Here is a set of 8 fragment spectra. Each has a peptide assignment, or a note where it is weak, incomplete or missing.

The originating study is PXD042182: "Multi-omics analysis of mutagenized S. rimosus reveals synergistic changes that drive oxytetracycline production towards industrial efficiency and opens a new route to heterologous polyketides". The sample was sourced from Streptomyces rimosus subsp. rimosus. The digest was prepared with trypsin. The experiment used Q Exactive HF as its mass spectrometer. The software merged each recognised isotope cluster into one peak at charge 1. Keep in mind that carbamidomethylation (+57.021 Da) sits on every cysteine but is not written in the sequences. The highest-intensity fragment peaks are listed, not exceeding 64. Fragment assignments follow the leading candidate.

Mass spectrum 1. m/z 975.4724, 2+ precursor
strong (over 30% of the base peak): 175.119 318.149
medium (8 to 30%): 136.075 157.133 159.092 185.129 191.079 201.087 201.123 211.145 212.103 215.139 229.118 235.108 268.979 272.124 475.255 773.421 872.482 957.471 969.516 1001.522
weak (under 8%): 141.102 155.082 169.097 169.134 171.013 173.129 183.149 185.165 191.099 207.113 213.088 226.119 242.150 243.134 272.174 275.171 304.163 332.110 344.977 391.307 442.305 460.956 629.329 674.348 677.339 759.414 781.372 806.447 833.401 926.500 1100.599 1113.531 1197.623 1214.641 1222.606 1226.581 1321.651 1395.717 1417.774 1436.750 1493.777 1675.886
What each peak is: no assignments
Top hit: unidentified

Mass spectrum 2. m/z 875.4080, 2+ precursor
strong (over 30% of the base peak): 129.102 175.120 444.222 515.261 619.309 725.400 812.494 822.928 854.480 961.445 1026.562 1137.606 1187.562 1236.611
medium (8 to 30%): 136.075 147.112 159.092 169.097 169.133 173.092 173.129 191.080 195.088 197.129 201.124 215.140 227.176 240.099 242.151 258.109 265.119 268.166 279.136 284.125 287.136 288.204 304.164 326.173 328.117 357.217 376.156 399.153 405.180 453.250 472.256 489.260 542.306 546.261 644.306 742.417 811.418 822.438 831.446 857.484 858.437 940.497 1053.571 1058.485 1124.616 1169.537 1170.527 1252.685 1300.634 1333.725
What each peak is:
| m/z | ion |
|---|---|
| 175.12 | y1 |
| 515.26 | y5 |
| 961.45 | y9 |
| 822.44 | b9-CH4SO |
| 136.08 | Y immonium |
Top hit: ASLAEM(ox)AVPYADPGADR [0.30]

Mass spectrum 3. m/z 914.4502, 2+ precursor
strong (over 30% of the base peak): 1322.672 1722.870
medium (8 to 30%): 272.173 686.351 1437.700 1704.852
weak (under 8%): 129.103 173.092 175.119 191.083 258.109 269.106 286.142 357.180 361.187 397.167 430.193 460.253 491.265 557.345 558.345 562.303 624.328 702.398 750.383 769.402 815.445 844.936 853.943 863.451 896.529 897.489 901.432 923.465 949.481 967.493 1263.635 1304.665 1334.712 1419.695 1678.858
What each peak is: no assignments
Top hit: no reliable match

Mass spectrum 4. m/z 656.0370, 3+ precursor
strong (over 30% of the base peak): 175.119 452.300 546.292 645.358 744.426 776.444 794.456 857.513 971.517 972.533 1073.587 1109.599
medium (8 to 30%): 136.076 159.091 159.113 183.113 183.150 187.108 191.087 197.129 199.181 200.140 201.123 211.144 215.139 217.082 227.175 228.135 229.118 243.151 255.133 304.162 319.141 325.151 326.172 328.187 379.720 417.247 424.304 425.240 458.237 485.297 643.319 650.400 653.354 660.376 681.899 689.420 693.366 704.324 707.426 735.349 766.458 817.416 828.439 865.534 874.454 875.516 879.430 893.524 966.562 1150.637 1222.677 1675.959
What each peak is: no assignments
Top hit: unidentified

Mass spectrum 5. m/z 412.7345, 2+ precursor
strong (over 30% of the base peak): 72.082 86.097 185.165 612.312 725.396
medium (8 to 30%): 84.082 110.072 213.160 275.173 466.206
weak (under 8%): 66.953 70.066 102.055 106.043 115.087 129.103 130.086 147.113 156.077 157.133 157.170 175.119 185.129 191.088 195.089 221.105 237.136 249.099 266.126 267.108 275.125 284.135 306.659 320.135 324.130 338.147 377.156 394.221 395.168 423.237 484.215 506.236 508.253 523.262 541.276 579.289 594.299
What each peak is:
| m/z | ion |
|---|---|
| 147.11 | y1 |
| 275.17 | y3 |
| 541.28 | y5 |
| 612.31 | y6 |
| 306.66 | y6^2 |
| 725.40 | y7 |
| 213.16 | b2 |
| 129.10 | y1-H2O |
| 130.09 | y1-NH3 |
| 394.22 | y4-H2O |
| 523.26 | y5-H2O |
| 594.30 | y6-H2O |
| 185.17 | a2 |
| 157.13 | LA-CO internal |
| 185.13 | LA internal |
| 195.09 | HG internal |
| 249.10 | EH-H2O internal |
| 266.13 | HGA internal |
| 267.11 | EH internal |
| 320.14 | AEH-H2O internal |
| 324.13 | EHG internal |
| 338.15 | AEH internal |
| 395.17 | AEHG internal |
| 72.08 | V immonium |
| 84.08 | K-NH3 immonium |
| 86.10 | L/I immonium |
| 102.06 | E immonium |
| 110.07 | H immonium |
Top hit: VLAEHGAK [0.80]

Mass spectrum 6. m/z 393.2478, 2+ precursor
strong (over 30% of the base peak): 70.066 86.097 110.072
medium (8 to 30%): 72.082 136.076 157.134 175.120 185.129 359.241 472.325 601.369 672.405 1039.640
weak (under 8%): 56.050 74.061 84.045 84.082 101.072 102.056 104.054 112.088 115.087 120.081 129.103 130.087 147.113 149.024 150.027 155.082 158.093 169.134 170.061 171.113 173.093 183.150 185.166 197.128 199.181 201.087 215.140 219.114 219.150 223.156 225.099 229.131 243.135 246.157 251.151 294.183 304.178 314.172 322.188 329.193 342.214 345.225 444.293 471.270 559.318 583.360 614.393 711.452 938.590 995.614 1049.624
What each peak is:
| m/z | ion |
|---|---|
| 175.12 | y1 |
| 246.16 | y2 |
| 359.24 | y3 |
| 472.33 | y4 |
| 601.37 | y5 |
| 672.41 | y6 |
| 185.13 | b2 |
| 314.17 | b3 |
| 158.09 | y1-NH3 |
| 229.13 | y2-NH3 |
| 342.21 | y3-NH3 |
| 583.36 | y5-H2O |
| 157.13 | a2 |
| 173.09 | AE-CO internal |
| 201.09 | AE internal |
| 215.14 | EL-CO internal |
| 243.14 | EL internal |
| 84.05 | E-H2O immonium |
| 86.10 | L/I immonium |
| 102.06 | E immonium |
| 112.09 | R-NH3 immonium |
Top hit: LAELLAR [0.95]

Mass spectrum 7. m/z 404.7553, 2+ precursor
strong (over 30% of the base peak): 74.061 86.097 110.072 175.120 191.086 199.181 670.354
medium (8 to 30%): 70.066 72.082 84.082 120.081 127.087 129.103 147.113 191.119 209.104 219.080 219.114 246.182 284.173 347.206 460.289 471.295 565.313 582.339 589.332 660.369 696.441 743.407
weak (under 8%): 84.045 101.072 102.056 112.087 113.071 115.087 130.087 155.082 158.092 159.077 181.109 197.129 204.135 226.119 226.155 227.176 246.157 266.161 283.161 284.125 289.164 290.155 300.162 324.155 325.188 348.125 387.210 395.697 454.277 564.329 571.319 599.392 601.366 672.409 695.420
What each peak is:
| m/z | ion |
|---|---|
| 147.11 | y1 |
| 284.17 | y2 |
| 454.28 | y4 |
| 582.34 | y5 |
| 695.42 | y6 |
| 227.18 | b2 |
| 129.10 | y1-H2O |
| 130.09 | y1-NH3 |
| 266.16 | y2-H2O |
| 565.31 | y5-NH3 |
| 283.16 | y5-NH3^2 |
| 199.18 | a2 |
| 72.08 | V immonium |
| 84.05 | Q-NH3 immonium |
| 84.08 | K-NH3 immonium |
| 86.10 | L/I immonium |
| 101.07 | Q immonium |
| 110.07 | H immonium |
Top hit: LLQAVHK [0.85]

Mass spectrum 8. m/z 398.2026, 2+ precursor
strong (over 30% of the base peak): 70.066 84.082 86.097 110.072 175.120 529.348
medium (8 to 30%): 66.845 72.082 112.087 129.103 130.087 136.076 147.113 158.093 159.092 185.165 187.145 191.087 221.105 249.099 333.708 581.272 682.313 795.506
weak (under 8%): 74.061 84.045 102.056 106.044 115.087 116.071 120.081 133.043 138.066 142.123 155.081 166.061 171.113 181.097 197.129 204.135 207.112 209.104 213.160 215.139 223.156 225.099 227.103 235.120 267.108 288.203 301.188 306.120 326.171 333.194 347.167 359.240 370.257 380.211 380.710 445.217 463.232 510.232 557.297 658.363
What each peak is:
| m/z | ion |
|---|---|
| 175.12 | y1 |
| 347.17 | y3 |
| 510.23 | y4 |
| 581.27 | y5 |
| 682.31 | y6 |
| 215.14 | b2 |
| 158.09 | y1-NH3 |
| 197.13 | b2-H2O |
| 187.15 | a2 |
| 74.06 | T immonium |
| 86.10 | L/I immonium |
| 112.09 | R-NH3 immonium |
| 136.08 | Y immonium |
Top hit: ITAYGDR [0.85]